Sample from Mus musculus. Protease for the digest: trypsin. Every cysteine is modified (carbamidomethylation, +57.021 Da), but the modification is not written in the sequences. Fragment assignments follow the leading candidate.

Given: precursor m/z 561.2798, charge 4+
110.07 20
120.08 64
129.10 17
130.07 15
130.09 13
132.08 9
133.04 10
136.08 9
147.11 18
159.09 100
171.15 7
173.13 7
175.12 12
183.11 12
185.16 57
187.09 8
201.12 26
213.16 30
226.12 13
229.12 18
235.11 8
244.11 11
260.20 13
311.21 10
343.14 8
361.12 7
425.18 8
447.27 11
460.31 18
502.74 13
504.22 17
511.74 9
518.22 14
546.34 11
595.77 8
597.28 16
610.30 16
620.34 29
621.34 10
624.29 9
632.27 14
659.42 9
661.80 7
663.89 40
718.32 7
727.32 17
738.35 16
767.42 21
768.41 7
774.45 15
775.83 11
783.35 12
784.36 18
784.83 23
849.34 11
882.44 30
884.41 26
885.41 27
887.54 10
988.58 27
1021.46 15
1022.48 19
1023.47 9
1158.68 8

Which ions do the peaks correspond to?
110.07 -> H immonium, 120.08 -> F immonium, 129.10 -> y1-H2O, 130.09 -> y1-NH3, 133.04 -> C(cam) immonium, 147.11 -> y1, 159.09 -> W immonium, 173.13 -> internal-SL-CO, 183.11 -> internal-SL-H2O, 185.16 -> a2, 201.12 -> internal-SL, 213.16 -> b2, 229.12 -> internal-LD, 244.11 -> internal-GW, 260.20 -> y2, 460.31 -> y4, 620.34 -> y5, 624.29 -> b11++, 738.35 -> b13++, 882.44 -> y7

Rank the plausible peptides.
LVVSDHSHEGWLDFCSLIK
Conf.: very strong, 99%

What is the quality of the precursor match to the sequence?
The calculated m/z equals 561.2795; accordingly, the error equals +0.6 ppm.

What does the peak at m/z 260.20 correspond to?
The identity of the m/z 260.20 peak is y2: the last 2 residues (IK), charge 1+.

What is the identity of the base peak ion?
m/z 159.09 is W immonium: the immonium ion of tryptophan.

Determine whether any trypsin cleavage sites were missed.
No site was missed.